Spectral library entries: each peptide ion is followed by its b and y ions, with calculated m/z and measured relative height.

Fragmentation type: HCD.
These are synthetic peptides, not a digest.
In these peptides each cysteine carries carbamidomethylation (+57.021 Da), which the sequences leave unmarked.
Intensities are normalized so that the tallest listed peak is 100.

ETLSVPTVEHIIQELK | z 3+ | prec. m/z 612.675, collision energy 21
- 147.113,0.5 y1+
- 231.098,3.7 b2+
- 260.197,1.1 y2+
- 344.182,0.7 b3+
- 389.239,0.2 y3+
- 431.214,0.6 b4+
- 440.766,0.2 y7++
- 505.287,0.2 y8++
- 517.298,0.4 y4+
- 554.822,0.6 y9++
- 605.346,1.3 y10++
- 630.382,0.5 y5+
- 653.872,100.0 y11++
- 703.406,11.6 y12++
- 743.466,0.3 y6+
- 746.922,20.8 y13++
- 803.464,10.0 y14++
- 853.988,0.5 y15++
- 880.525,0.4 y7+
- 1009.568,0.3 y8+
- 1108.636,0.1 y9+
- 1306.737,0.1 y11+

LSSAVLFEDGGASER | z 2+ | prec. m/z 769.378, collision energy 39
- 175.119,30.8 y1+
- 201.123,13.1 b2+
- 288.155,4.3 b3+
- 304.162,4.2 y2+
- 359.193,12.7 b4+
- 391.194,4.9 y3+
- 458.261,7.0 b5+
- 462.231,3.4 y4+
- 484.209,1.1 y9++
- 519.252,6.3 y5+
- 571.345,0.5 b6+
- 576.274,100.0 y6+
- 691.301,27.4 y7+
- 820.343,29.3 y8+
- 967.412,58.6 y9+
- 1080.496,53.9 y10+
- 1179.564,14.2 y11+
- 1250.601,3.4 y12+
- 1337.633,3.8 y13+
- 1424.665,2.2 y14+

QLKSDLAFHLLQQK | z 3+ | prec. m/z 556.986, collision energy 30
- 147.113,42.0 y1+
- 242.150,19.9 b2+
- 275.171,25.4 y2+
- 383.732,81.1 y6++
- 403.230,14.9 y3+
- 457.266,35.4 y7++
- 492.785,5.9 y8++
- 516.314,62.5 y4+
- 520.780,16.8 b9++
- 549.327,53.2 y9++
- 577.322,10.5 b10++
- 606.840,12.9 y10++
- 629.398,100.0 y5+
- 633.864,16.2 b11++
- 650.356,64.6 y11++
- 697.893,17.4 b12++
- 714.404,66.7 y12++
- 756.425,5.8 b7+
- 766.457,58.8 y6+
- 770.946,6.3 y13++
- 903.493,14.6 b8+
- 913.525,24.8 y7+
- 984.562,5.8 y8+
- 1153.636,4.9 b10+

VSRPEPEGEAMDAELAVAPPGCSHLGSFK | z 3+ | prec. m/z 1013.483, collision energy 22
- 438.235,1.9 y4+
- 569.304,1.9 b5+
- 593.787,72.0 y11++
- 629.306,12.8 y12++
- 649.788,2.4 b12++
- 678.840,4.0 y13++
- 714.359,4.2 y14++
- 749.828,13.6 b14++
- 806.370,24.4 b15++
- 841.888,63.5 b16++
- 891.422,40.4 b17++
- 926.941,50.5 b18++
- 928.454,4.5 y18++
- 981.464,4.0 b9+
- 992.462,4.6 y9+
- 1089.515,9.8 y10+
- 1186.567,100.0 y11+
- 1257.604,22.5 y12+
- 1298.568,3.1 b12+
- 1356.673,8.1 y13+
- 1427.710,4.6 y14+
- 1781.837,3.4 b17+
- 1852.875,6.7 b18+

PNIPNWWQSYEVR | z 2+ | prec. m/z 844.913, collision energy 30
- 175.119,3.0 y1+
- 212.103,100.0 b2+
- 274.187,6.1 y2+
- 325.187,30.8 b3+
- 403.230,1.8 y3+
- 422.240,1.6 b4+
- 536.283,1.5 b5+
- 566.293,1.7 y4+
- 653.325,7.2 y5+
- 682.823,17.1 y10++
- 722.362,2.4 b6+
- 739.365,6.2 y11++
- 781.384,10.8 y6+
- 908.441,0.5 b7+
- 967.463,17.0 y7+
- 1153.542,9.0 y8+
- 1267.585,6.6 y9+
- 1364.638,87.0 y10+
- 1477.722,4.2 y11+
- 1591.765,1.3 y12+

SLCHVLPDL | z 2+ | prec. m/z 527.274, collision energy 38
- 132.102,31.6 y1+
- 201.123,8.9 b2+
- 247.129,15.9 y2+
- 299.144,1.3 b5++
- 344.182,54.9 y3+
- 361.154,12.2 b3+
- 457.266,2.3 y4+
- 498.213,95.7 b4+
- 597.281,100.0 b5+
- 710.365,30.4 b6+
- 922.445,3.9 b8+

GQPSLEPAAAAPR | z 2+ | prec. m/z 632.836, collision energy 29
- 175.119,0.4 y1+
- 186.087,19.3 b2+
- 272.172,3.6 y2+
- 278.664,0.3 y6++
- 283.140,0.6 b3+
- 327.190,5.9 y7++
- 343.209,3.3 y3+
- 370.172,0.6 b4+
- 391.711,0.4 y8++
- 414.246,3.9 y4+
- 483.256,2.0 b5+
- 485.283,3.0 y5+
- 540.296,72.8 y11++
- 556.320,2.9 y6+
- 612.299,3.3 b6+
- 653.373,100.0 y7+
- 782.416,27.1 y8+
- 895.500,17.5 y9+
- 982.532,16.6 y10+
- 993.500,1.1 b11+
- 1079.584,56.2 y11+

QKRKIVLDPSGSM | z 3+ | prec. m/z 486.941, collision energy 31
- 150.058,100.0 y1+
- 237.090,33.8 y2+
- 294.112,2.7 y3+
- 377.258,3.3 b6++
- 433.800,4.3 b7++
- 478.197,1.8 y5+
- 491.314,27.2 b8++
- 539.840,3.2 b9++
- 583.356,15.6 b10++
- 611.867,45.0 b11++
- 654.441,1.6 b5+
- 655.383,53.7 b12++
- 866.593,2.8 b7+
- 981.620,9.2 b8+